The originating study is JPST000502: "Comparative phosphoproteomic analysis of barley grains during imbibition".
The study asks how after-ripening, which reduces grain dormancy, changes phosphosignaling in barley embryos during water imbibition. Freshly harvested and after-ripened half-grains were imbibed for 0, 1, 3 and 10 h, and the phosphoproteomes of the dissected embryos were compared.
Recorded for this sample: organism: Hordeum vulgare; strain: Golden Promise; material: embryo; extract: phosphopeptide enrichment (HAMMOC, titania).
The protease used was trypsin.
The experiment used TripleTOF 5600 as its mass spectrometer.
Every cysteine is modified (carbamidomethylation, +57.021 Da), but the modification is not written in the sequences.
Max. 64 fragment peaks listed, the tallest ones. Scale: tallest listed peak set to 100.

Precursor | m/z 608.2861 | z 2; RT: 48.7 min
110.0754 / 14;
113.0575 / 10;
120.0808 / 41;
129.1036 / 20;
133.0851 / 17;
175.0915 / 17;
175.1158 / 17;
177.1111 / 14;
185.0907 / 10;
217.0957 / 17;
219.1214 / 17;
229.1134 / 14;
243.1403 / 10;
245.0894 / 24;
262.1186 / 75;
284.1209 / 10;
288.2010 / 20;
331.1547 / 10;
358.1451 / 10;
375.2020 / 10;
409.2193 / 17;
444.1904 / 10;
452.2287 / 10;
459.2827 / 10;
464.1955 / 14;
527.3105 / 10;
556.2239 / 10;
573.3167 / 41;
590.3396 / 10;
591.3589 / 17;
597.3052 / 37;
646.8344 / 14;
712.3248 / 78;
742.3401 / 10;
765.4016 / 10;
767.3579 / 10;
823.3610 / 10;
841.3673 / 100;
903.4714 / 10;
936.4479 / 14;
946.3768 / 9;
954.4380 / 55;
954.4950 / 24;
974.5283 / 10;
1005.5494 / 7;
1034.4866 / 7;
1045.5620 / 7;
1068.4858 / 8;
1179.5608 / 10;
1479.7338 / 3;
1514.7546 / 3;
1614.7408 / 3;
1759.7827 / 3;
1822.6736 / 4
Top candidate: FNLEDTSSFR, confident
Calculated monoisotopic mass: 1214.5568 Da; Matched intensity: 44%; Bonds covered: 7 of 9; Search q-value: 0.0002; Observed mass: 1214.558 Da
Fragment matches: 120.0808 (immonium F), 175.1158 (y1), 245.0894 (b2-NH3), 262.1186 (b2), 375.2020 (b3), 409.2193 (y3), 597.3052 (y5), 712.3248 (y6), 823.3610 (y7-H2O), 841.3673 (y7), 936.4479 (y8-H2O), 1068.4858 (y9)